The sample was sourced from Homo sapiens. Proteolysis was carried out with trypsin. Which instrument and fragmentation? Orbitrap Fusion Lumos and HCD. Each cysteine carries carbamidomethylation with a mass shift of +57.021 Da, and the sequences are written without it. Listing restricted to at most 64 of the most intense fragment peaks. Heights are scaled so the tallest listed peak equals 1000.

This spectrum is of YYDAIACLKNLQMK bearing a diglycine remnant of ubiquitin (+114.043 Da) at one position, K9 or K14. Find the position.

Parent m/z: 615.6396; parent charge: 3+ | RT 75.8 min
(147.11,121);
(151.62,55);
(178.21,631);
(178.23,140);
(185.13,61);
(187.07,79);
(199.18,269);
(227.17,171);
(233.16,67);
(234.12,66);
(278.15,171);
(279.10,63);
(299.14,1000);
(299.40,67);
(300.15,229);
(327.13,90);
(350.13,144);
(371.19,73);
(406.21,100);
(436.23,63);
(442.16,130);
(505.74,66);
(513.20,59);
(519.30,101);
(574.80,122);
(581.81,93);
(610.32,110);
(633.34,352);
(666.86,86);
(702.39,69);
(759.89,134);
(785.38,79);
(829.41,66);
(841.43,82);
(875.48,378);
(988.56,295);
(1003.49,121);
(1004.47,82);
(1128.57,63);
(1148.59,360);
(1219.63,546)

The modification is assigned to K9: YYDAIACLK(gg)NLQMK. The assignment to K9 agrees with y1 at 147.11, y2 at 278.15 and y4 at 519.30, while the assignment to K14 does not.

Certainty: 99%
Matched peaks:
147.11	y1
278.15	y2
406.21	y3
519.30	y4
633.34	y5
875.48	y6
988.56	y7
1148.59	y8
574.80	y8^2
1219.63	y9
610.32	y9^2
666.86	y10^2
702.39	y11^2
759.89	y12^2
841.43	y13^2
327.13	b2
442.16	b3
513.20	b4
299.14	a2
185.13	int. AI
187.07	int. DA
279.10	int. YD
300.15	int. DAI
350.13	int. YDA
371.19	int. DAIA